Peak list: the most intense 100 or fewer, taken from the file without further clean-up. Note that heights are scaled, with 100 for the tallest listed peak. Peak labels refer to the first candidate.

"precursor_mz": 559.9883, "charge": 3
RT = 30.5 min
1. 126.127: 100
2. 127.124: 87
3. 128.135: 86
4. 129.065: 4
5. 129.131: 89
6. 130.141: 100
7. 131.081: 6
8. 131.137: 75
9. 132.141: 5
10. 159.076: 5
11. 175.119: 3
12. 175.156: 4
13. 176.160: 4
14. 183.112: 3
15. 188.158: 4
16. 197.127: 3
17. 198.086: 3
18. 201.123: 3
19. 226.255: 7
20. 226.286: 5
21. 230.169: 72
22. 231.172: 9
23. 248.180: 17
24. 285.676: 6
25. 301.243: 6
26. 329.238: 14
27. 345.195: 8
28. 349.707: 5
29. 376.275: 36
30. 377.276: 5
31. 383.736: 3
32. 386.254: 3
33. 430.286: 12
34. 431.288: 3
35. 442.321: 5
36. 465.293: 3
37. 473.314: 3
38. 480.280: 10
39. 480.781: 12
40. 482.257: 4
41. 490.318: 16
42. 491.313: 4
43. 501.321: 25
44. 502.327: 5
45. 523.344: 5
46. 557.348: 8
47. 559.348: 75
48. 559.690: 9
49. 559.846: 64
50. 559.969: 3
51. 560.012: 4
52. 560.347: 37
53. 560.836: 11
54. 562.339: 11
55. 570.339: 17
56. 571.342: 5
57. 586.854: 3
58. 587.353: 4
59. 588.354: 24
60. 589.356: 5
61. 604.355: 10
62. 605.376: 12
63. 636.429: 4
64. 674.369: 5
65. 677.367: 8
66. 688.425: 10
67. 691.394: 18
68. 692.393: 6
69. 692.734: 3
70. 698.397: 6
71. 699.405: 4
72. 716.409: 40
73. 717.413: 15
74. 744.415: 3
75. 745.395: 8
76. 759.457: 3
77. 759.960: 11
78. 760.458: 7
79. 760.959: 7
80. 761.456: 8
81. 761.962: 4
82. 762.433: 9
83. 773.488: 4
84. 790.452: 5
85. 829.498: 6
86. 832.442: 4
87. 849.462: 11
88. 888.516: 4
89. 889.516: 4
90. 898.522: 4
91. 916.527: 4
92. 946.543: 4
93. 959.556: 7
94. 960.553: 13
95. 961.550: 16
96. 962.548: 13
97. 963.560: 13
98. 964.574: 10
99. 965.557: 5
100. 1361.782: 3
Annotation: 126.127 = reporter ion | 130.141 = reporter ion | 129.131 = reporter ion | 127.124 = reporter ion | 128.135 = reporter ion | 131.137 = reporter ion | 230.169 = tag ion | 716.409 = b(5) | 376.275 = y(1) | 501.321 = b(3) | 588.354 = b(4) | 691.394 = y(4) | 570.339 = b(4)-H2O | 490.318 = y(2) | 717.413 = b(5) 13C | 329.238 = b(1) | 430.286 = b(2) | 849.462 = y(6) | 604.355 = y(3) | 762.433 = y(5) | 231.172 = tag ion 13C | 301.243 = a(1) | 829.498 = b(6) | 692.393 = y(4) 13C | 698.397 = b(5)-H2O | 131.081 = AS-CO internal | 132.141 = reporter ion 13C | 377.276 = y(1) 13C | 159.076 = AS internal | 674.369 = y(4)-NH3 | 502.327 = b(3) 13C | 589.356 = b(4) 13C | 571.342 = b(4)-H2O 13C | 916.527 = b(7) | 699.405 = b(5)-H2O 13C | 832.442 = y(6)-NH3 | 898.522 = b(7)-H2O | 201.123 = LS internal | 183.112 = LS-H2O internal | 431.288 = b(2) 13C | 744.415 = y(5)-H2O
Peptide call: (tmt)-VTASQLSASNNK(tmt)
Estimated probability: 99%
Elemental formula: C65[13C]8H126N18[15N]2O24
Theoretical neutral mass: 1676.9463 Da
Cleavages seen: 11 of 11
Neutral mass: 1676.943 Da
Stretches of unproven order: none

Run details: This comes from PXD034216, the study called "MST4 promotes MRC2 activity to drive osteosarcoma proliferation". Organism: Homo sapiens. The protease here was trypsin. The spectra come from Orbitrap Fusion, and fragmentation was by HCD.